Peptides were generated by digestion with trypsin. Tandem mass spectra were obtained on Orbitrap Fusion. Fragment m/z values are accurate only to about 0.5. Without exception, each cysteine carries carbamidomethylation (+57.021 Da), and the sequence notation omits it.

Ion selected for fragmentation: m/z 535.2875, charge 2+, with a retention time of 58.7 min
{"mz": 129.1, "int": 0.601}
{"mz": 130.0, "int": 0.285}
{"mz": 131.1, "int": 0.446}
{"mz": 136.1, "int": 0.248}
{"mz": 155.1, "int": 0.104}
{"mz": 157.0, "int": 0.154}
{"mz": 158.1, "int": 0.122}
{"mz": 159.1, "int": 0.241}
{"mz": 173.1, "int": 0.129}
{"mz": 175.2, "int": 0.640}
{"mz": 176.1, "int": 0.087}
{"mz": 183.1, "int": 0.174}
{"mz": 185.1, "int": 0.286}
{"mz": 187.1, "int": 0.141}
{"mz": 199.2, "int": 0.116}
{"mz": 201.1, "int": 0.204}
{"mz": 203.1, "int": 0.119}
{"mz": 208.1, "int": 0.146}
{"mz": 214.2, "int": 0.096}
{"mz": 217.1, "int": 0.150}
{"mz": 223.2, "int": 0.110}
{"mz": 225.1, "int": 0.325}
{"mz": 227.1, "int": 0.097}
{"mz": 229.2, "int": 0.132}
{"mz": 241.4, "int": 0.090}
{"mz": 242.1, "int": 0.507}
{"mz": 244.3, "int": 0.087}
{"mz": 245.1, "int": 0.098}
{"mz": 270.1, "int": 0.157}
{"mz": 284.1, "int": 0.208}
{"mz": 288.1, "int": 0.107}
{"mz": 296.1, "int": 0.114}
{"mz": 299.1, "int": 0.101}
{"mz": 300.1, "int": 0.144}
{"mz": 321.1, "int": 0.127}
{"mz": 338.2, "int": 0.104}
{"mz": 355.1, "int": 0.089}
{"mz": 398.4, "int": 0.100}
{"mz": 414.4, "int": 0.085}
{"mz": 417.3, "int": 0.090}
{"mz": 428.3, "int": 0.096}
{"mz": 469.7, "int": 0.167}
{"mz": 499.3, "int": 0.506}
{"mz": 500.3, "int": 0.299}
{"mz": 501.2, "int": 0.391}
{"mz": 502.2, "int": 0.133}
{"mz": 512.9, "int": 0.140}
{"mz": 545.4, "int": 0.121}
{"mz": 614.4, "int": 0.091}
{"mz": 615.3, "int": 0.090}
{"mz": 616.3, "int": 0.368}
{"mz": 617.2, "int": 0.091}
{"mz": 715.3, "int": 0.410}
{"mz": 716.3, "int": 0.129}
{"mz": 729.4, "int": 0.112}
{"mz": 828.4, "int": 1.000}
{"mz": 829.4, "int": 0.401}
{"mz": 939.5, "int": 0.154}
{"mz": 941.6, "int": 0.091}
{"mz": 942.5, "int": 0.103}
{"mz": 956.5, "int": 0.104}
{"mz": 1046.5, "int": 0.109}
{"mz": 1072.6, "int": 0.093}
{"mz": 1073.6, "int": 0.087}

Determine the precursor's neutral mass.
Multiplying (m/z − 1.00728) by 2 gives a neutral mass of 1068.560 Da.

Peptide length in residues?
Residue count: 8.

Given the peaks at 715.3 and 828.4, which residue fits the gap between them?
For a gap of 113.1, the match is leucine or isoleucine (L/I), with residue mass 113.1.

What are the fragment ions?
175.2 [y1 +R] | 501.2 [y3 +YY] | 616.3 [y4 +D] | 715.3 [y5 +V] | 828.4 [y6 +L] | 956.5 [y7 +Q] | 242.1 [b2 +LQ] | 355.1 [b3 +L] | 157.0 [y1-H2O] | 321.1 [y2-NH3] | 225.1 [b2-NH3] | 214.2 [a2] | 338.2 [y2 or b3-NH3] | 136.1 [Y immonium] | 502.2 [y3 M+1] | 617.2 [y4 M+1] | 716.3 [y5 M+1] | 829.4 [y6 M+1]

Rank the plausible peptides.
LQLVDYYR
Probability: 99%
Other contenders: none in contention

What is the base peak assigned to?
m/z 828.4 corresponds to y6, i.e. the last 6 residues (LVDYYR), charge 1+.

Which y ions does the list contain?
y1, y3, y4, y5, y6 and y7.

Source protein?
Glucosamine-6-phosphate deaminase (nagB, A0QU88), residues 242 to 249.